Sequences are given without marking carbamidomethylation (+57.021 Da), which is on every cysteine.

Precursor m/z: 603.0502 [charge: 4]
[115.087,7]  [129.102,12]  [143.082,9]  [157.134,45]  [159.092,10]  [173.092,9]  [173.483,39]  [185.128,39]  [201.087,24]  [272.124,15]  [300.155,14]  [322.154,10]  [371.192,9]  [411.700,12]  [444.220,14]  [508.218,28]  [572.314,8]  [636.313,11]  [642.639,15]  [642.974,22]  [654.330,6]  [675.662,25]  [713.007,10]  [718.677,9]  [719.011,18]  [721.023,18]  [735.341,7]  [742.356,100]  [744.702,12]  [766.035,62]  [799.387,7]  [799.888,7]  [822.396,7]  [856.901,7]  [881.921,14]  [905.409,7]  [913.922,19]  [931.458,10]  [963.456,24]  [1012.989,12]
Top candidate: IAAEVVNDKELFEEWKGEM[Oxidation]R - 0.99
Precursor error: +1.4 ppm
Backbone bonds with an ion: 13 of 19
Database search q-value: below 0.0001
Organism: Chlamydomonas reinhardtii
Ion assignments:
[115.087,7][internal AA-CO]  [129.102,12][n/a]  [143.082,9][internal AA]  [157.134,45][a2]  [159.092,10][immonium W]  [173.092,9][internal AE-CO]  [173.483,39][n/a]  [185.128,39][b2]  [201.087,24][internal AE]  [272.124,15][internal AAE]  [300.155,14][internal AEV]  [322.154,10][y2]  [371.192,9][internal AAEV]  [411.700,12][y6^2]  [444.220,14][y4-CH4SO]  [508.218,28][y4]  [572.314,8][y5-CH4SO]  [636.313,11][y5]  [642.639,15][y15^3]  [642.974,22][y15^3 isotope]  [654.330,6][n/a]  [675.662,25][y16^3]  [713.007,10][n/a]  [718.677,9][y17^3]  [719.011,18][y17^3 isotope]  [721.023,18][n/a]  [735.341,7][y11^2]  [742.356,100][y18^3]  [744.702,12][n/a]  [766.035,62][y19^3]  [799.387,7][y12^2]  [799.888,7][y12^2 isotope]  [822.396,7][y6]  [856.901,7][y13^2]  [881.921,14][y14-CH4SO^2]  [905.409,7][y14-NH3^2]  [913.922,19][y14^2]  [931.458,10][y15-CH4SO^2]  [963.456,24][y15^2]  [1012.989,12][y16^2]

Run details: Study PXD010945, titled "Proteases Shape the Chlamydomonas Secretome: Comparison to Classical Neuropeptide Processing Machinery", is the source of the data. Taxonomy: Chlamydomonas reinhardtii. Sample conditions: material: soluble secretome of mating gametes; extract: SDS-PAGE gel slice, tryptic digest. Cleavage enzyme: trypsin. Acquired on Orbitrap Fusion with HCD.